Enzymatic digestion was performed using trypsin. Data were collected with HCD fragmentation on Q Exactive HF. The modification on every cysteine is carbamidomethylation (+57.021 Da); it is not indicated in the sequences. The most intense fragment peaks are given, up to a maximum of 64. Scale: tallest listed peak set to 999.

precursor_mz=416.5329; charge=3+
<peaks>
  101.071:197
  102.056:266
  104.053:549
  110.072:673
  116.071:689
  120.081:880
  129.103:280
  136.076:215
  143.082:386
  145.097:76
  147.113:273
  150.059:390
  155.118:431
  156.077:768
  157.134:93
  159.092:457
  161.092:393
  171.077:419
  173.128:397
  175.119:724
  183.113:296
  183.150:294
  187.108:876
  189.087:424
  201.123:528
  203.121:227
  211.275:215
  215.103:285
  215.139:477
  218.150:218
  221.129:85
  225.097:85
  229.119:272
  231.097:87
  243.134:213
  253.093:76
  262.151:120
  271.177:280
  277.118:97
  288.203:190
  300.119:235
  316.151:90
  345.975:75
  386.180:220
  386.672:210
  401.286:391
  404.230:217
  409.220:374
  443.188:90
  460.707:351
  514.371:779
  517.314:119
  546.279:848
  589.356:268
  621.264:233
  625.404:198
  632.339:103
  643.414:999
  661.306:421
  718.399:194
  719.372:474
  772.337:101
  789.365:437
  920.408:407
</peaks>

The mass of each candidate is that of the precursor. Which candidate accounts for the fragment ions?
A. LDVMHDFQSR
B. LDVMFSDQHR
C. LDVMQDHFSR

Select C (LDVMQDHFSR). Number of matched b and y ions: 6 for A, 5 for B and 9 for C.

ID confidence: 99%
Ions assigned: imm Q at 101.071, imm M at 104.053, imm H at 110.072, imm F at 120.081, y(1) at 175.119, a(2) at 201.123, b(2) at 229.119, y(2) at 262.151, y(6)-H2O++ at 386.180, y(6)-NH3++ at 386.672, y(3) at 409.220, y(7)++ at 460.707, y(4) at 546.279, y(5) at 661.306, y(6)-NH3 at 772.337, y(6) at 789.365, y(7) at 920.408